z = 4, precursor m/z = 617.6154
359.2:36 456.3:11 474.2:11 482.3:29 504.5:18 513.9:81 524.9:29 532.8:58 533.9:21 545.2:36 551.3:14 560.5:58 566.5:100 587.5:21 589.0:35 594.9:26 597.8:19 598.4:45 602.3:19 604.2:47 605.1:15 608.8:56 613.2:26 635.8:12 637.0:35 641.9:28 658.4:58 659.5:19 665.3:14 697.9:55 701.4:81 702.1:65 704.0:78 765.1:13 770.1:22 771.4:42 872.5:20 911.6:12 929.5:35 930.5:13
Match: [+229.1629]-TAFGK[+229.1629]PLVEHGTILADIAR, secure, 99%
PTMs: a TMT 6/10/11-plex tag on the N-terminus and a TMT 6/10/11-plex tag on K5
Elemental formula: C107[13C]8H189N27[15N]2O30
Theoretical neutral mass: 2466.4364 Da
Bond coverage: 12 of 18
Assigned peaks: 359.2: y3; 474.2: y4; 545.2: y5; 658.4: y6; 771.4: y7; 872.5: y8; 929.5: y9; 598.4: y11^2; 482.3: b5^2; 587.5: b7^2; 637.0: b8^2; 701.4: b9^2; 770.1: b10^2; 513.9: b10^3; 532.8: b11^3; 566.5: b12^3; 604.2: b13^3; 641.9: b14^3; 765.1: b18^3; 524.9: y10-18^2; 456.3: y9-18^2 or y4-18; 613.2: prec-18^4; 659.5: y6+i; 930.5: y9+i

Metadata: Sample from Rattus norvegicus. The sample: strain: Han Wistar (RjHan:WI); time: 12 weeks on diet; diet: CDAA and CSAA animals mixed in one TMT plex. Digestion protease: trypsin. MS instrument: Orbitrap Fusion Lumos | fragmentation: CID. MS2 resolution: low (0.5 m/z tolerance).